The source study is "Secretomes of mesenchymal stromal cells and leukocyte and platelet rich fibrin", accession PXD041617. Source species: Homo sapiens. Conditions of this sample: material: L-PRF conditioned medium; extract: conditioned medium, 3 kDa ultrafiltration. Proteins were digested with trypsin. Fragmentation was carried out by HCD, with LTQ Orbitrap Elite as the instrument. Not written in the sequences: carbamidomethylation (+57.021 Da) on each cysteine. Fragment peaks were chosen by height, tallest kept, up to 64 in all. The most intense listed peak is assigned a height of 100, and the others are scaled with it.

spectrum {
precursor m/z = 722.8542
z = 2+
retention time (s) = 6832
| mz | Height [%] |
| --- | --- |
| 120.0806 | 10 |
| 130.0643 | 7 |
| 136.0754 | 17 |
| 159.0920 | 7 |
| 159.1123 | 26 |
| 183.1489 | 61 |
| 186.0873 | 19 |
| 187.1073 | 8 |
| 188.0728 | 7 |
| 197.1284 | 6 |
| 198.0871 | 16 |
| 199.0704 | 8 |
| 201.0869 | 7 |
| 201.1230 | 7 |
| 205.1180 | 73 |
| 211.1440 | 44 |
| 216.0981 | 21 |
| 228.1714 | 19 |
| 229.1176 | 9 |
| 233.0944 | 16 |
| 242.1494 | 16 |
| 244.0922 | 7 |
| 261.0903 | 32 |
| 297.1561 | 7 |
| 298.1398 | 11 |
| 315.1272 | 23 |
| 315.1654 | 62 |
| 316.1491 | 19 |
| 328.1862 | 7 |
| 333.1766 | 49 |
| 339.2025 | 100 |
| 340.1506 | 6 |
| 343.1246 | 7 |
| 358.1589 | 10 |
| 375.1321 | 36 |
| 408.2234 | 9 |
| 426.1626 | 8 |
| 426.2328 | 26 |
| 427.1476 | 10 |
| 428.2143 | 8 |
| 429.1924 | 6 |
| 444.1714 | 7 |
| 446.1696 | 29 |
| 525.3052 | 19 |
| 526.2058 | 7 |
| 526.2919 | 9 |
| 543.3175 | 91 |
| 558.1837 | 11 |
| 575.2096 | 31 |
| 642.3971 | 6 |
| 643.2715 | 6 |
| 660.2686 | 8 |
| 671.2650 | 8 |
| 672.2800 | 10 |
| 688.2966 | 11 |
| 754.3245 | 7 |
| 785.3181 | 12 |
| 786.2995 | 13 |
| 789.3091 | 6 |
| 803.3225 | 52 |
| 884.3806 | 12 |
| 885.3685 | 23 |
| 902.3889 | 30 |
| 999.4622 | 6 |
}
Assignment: MENAELDVPIQSV, probability 99%
Elemental formula: C61H101N15O23S; Precursor mass error: +1.6 ppm; Intensity explained: 83%; Cleavages seen: 9 of 12; Source protein: Thrombospondin-1 (THBS1, P07996); Protein positions: 174-186; Precursor neutral mass: 1443.694 Da; Cleavage: one end was not made by the enzyme
Assignments: y2 205.1180, y3 333.1766, y5 543.3175, b2 261.0903, b3 375.1321, b4 446.1696, b5 575.2096, b6 688.2966, b7 803.3225, b8 902.3889, y2-H2O 187.1073, y3-H2O 315.1654, y3-NH3 316.1491, y5-H2O 525.3052, y5-NH3 526.2919, b5-NH3 558.1837, b6-NH3 671.2650, b7-H2O 785.3181, b7-NH3 786.2995, b8-H2O 884.3806, b8-NH3 885.3685, a2 233.0944, internal-PI-CO 183.1489, internal-NA 186.0873, internal-VP 197.1284, internal-QS-H2O 198.0871, internal-AE 201.0869, internal-LD-CO 201.1230, internal-PI 211.1440, internal-QS 216.0981, internal-LD 229.1176, internal-IQ 242.1494, internal-EN 244.0922, internal-ENA 315.1272, internal-LDV 328.1862, internal-PIQ 339.2025, internal-ELD-H2O 340.1506, internal-ELD 358.1589, internal-PIQS 426.2328, internal-NAEL 428.2143, internal-ENAE 444.1714